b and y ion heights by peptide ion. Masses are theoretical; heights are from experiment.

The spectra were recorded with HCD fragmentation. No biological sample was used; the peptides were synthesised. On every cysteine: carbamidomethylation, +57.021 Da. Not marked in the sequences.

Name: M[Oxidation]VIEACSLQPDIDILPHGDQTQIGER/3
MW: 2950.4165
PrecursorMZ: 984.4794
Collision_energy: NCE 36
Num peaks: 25
175.1190 10 y1
247.1111 49 b2
360.1952 43 b3
474.2671 6 y4
489.2378 14 b4
560.2748 7 b5
570.7733 16 y10++
602.3256 3 y5
619.2996 14 y11++
675.8417 2 y12++
703.3734 4 y6
831.4319 30 y7
846.4392 2 y15++
946.4589 5 y8
952.4791 2 y17++
1003.4803 27 y9
1003.4897 27 b18++
1140.5392 10 y10
1237.5920 100 y11
1239.5856 16 b22++
1350.6760 15 y12
1463.7601 9 y13
1578.7871 8 y14
1691.8711 2 y15
1903.9508 10 y17

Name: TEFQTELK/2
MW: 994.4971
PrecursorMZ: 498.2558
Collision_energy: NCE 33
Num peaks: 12
147.1128 15 y1
231.0975 73 b2
260.1969 20 y2
309.6765 1 y5++
378.1660 3 b3
383.2107 7 y6++
389.2395 7 y3
490.2871 35 y4
506.2245 10 b4
618.3457 21 y5
765.4141 100 y6
894.4567 13 y7

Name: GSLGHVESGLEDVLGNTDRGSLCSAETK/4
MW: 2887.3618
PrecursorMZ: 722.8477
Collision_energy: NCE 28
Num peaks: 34
145.0608 1 b2
147.1128 7 y1
248.1605 15 y2
258.1448 2 b3
412.6985 2 b9++
452.2252 2 b5
469.2405 6 b10++
533.7618 3 b11++
535.2722 5 y5
551.2936 4 b6
554.7744 4 y10++
591.2753 25 b12++
612.2879 2 y11++
640.8095 5 b13++
651.3057 2 y18+++
662.8117 4 y12++
680.3362 10 b7
695.3029 4 y6
719.8332 13 y13++
748.3439 100 y14++
767.3682 7 b8
804.8859 71 y15++
808.3869 2 y7
824.3897 18 b9
833.4076 3 b17++
854.4202 12 y16++
911.9336 22 y17++
915.4434 2 y26+++
937.4738 18 b10
968.9716 2 b19++
976.4549 10 y18++
1066.5164 5 b11
1181.5433 23 b12
1280.6117 7 b13

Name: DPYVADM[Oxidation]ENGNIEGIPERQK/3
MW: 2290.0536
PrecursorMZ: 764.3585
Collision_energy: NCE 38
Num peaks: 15
147.1128 11 y1
213.0870 37 b2
329.1876 12 y5++
376.1503 47 b3
431.2725 12 y3
475.2187 10 b4
560.3151 4 y4
657.3679 100 y5
661.2828 7 b6
770.4519 6 y6
827.4734 44 y7
956.5160 30 y8
1069.6000 9 y9
1183.6429 3 y10
1240.6644 4 y11

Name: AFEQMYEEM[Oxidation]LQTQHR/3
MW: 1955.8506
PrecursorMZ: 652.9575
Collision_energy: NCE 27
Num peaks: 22
175.1190 12 y1
219.1128 48 b2
312.1779 11 y2
348.1554 8 b3
440.2365 9 y3
465.2347 7 y7++
476.2140 3 b4
529.7560 16 y8++
541.2841 18 y4
594.2773 23 y9++
607.2545 8 b5
669.3427 15 y5
675.8090 79 y10++
741.3292 78 y11++
782.4268 10 y6
805.3585 53 y12++
869.8798 100 y13++
929.4622 9 y7
943.4140 8 y14++
1058.5048 10 y8
1187.5474 8 y9
1350.6107 4 y10

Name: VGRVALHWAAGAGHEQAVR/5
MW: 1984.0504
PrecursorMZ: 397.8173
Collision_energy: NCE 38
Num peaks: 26
157.0972 3 b2
175.1190 66 y1
274.1874 14 y2
313.1983 12 b3
345.2245 35 y3
367.2270 19 b7++
370.1959 45 y6++
398.7067 27 y7++
434.2252 9 y8++
460.2667 10 b8++
462.7359 24 y9++
473.2831 66 y4
483.3038 10 b5
495.7852 11 b9++
498.2545 18 y10++
533.7731 10 y11++
596.3879 37 b6
602.3256 100 y5
604.3202 7 b18+++
733.4468 22 b7
739.3846 17 y6
796.4060 31 y7
867.4431 7 y8
924.4646 20 y9
995.5017 11 y10
1066.5388 6 y11

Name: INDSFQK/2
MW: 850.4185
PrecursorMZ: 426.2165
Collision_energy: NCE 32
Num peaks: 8
147.1128 21 y1
228.1343 12 b2
275.1714 18 y2
343.1612 3 b3
422.2398 15 y3
509.2718 28 y4
624.2988 40 y5
738.3417 100 y6

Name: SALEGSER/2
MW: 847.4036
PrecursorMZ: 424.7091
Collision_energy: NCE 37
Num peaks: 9
159.0764 33 b2
175.1190 43 y1
272.1605 5 b3
304.1616 4 y2
391.1936 5 y3
448.2150 100 y4
577.2576 92 y5
690.3417 46 y6
761.3788 4 y7